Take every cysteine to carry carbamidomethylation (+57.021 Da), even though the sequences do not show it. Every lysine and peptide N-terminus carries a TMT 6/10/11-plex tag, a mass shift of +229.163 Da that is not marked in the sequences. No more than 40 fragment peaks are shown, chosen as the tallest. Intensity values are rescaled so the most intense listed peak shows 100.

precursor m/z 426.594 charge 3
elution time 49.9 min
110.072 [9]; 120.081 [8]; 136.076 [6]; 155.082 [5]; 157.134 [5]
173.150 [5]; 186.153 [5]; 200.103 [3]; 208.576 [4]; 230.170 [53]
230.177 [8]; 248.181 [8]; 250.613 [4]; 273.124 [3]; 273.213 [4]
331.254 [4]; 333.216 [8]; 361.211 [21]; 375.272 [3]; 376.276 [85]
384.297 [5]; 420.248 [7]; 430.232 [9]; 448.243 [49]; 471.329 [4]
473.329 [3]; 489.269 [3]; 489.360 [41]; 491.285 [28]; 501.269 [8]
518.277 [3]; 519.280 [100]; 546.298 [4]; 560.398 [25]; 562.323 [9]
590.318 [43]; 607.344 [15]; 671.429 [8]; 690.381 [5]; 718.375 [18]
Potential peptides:
#1 MSAAQALK (secure)
Modified residues: only the fixed ones | Monoisotopic mass: 1276.7579 Da | Bond coverage: 7 of 7 | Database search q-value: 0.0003 | Protein match: Plectin (PLEC, Q15149) | Measured neutral mass: 1276.760 Da
Interpreted peaks:
110.072 [9] none; 120.081 [8] none; 136.076 [6] none; 155.082 [5] none; 157.134 [5] none
173.150 [5] none; 186.153 [5] none; 200.103 [3] AQ internal; 208.576 [4] none; 230.170 [53] tag ion
230.177 [8] none; 248.181 [8] none; 250.613 [4] none; 273.124 [3] none; 273.213 [4] none
331.254 [4] none; 333.216 [8] a1; 361.211 [21] b1; 375.272 [3] none; 376.276 [85] y1
384.297 [5] none; 420.248 [7] a2; 430.232 [9] b2-18; 448.243 [49] b2; 471.329 [4] none
473.329 [3] none; 489.269 [3] none; 489.360 [41] y2; 491.285 [28] a3; 501.269 [8] b3-18
518.277 [3] none; 519.280 [100] b3; 546.298 [4] none; 560.398 [25] y3; 562.323 [9] a4
590.318 [43] b4; 607.344 [15] none; 671.429 [8] y4-17; 690.381 [5] a5; 718.375 [18] b5

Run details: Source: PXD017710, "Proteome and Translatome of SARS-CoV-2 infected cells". Sample: Homo sapiens. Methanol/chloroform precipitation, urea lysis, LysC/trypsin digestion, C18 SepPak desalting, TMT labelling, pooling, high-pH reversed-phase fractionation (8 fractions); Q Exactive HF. Enzyme: trypsin. Instrument: Q Exactive HF, HCD.